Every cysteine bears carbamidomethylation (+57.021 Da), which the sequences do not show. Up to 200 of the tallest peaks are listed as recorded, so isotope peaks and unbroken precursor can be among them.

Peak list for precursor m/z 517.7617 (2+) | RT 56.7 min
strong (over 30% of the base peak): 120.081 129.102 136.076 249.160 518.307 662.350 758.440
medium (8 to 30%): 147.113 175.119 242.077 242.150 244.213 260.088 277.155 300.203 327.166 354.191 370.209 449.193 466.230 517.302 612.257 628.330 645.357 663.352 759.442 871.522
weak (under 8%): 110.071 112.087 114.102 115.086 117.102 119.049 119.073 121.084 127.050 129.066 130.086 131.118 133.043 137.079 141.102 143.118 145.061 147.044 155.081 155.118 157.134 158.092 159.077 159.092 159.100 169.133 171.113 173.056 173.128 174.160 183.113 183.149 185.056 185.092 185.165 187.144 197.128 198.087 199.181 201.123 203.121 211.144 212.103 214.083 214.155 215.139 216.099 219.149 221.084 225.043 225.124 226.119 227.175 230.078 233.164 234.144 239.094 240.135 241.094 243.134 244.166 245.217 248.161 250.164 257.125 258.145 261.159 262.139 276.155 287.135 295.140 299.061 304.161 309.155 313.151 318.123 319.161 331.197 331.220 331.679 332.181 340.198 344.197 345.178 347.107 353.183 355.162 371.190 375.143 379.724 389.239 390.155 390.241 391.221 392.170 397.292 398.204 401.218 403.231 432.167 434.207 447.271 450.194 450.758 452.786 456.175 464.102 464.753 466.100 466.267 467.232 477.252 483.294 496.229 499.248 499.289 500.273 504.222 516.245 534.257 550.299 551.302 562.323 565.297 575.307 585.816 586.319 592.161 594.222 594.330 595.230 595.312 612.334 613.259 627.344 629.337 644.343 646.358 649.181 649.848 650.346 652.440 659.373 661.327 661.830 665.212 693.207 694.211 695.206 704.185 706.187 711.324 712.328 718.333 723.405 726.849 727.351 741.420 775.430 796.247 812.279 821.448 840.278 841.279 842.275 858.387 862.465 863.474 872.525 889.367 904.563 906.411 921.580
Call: GDSLPVFGDK
Chance of being right: 0.99
Calculated mass: 1033.5080 Da
Precursor error: +0.8 ppm
Share of listed intensity explained: 24%
Backbone bonds with an ion: 8 of 9
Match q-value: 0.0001
Species: Entamoeba histolytica
Precursor neutral mass: 1033.509 Da
Order not shown by the fragments: G1-D2
Marked peaks:
120.081	Imm-F
121.084	Imm-F M+1
129.102	y1-H2O
130.086	y1-NH3
145.061	a2
147.113	y1
173.056	b2
242.077	b3-H2O
260.088	b3
262.139	y2
319.161	y3
331.679	y6 2+
332.181	y6 2+ M+1
344.197	PVF internal
355.162	b4-H2O
401.218	PVFG internal
466.230	y4
467.232	y4 M+1
516.245	PVFGD internal
565.297	y5
644.343	y6-H2O
662.350	y6
663.352	y6 M+1
775.430	y7
862.465	y8
863.474	y8 M+1
Further peaks fit a co-eluting peptide: YILQQLEK (2+, m/z 517.80): y2 276.155, b2 277.155, y3 389.239, b3 390.241, y4 517.302, y5 645.357, b5 646.358, y6 758.440, b6 759.442, y7 871.522

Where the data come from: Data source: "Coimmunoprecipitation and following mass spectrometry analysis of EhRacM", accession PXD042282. The sample material stems from Entamoeba histolytica HM-1:IMSS. The sample: strain: HM-1:IMSS; material: trophozoites; genotype: HA-EhRacM overexpression; treatment: DSP crosslinking; medium: BIS medium; extract: anti-HA co-immunoprecipitation eluate. Enzyme: trypsin. The spectra were recorded on Orbitrap Fusion Lumos.